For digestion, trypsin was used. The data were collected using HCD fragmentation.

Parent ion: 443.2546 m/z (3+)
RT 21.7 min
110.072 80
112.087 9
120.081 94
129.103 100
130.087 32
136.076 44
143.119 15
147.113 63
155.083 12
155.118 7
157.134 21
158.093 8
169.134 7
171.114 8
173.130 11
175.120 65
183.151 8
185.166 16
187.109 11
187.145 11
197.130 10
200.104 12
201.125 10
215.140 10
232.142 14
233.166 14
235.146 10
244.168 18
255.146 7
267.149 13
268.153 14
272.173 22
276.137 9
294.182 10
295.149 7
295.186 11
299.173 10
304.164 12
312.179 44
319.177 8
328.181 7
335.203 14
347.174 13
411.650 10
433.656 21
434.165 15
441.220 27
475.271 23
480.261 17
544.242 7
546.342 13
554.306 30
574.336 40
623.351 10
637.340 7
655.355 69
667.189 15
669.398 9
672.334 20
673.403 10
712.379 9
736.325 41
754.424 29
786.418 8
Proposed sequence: KFGAAVVTLEHR
Assignment confidence: very high
Other candidates: none
Molecular formula: C60H98N18O16 | Intensity explained: 51% | Observed mass: 1326.742 Da | Order not fixed by the main ion series: K1-A5
Ion assignments:
ion	m/z
y1	175.12
y2	312.18
y3	441.22
y4	554.31
y5	655.36
y5++	328.18
y6	754.42
b5	475.27
b6	574.34
b7	673.40
y1-NH3	158.09
y2-NH3	295.15
y5-H2O	637.34
y5-H2O++	319.18
a6	546.34
internal AV-CO	143.12
internal AV	171.11
internal VT-CO	173.13
internal TL-CO	187.15
internal TL-H2O	197.13
internal GAA	200.10
internal VT	201.13
internal TL	215.14
internal FGA	276.14
internal GAAV	299.17
internal FGAA	347.17
immonium H	110.07
immonium R-NH3	112.09
immonium F	120.08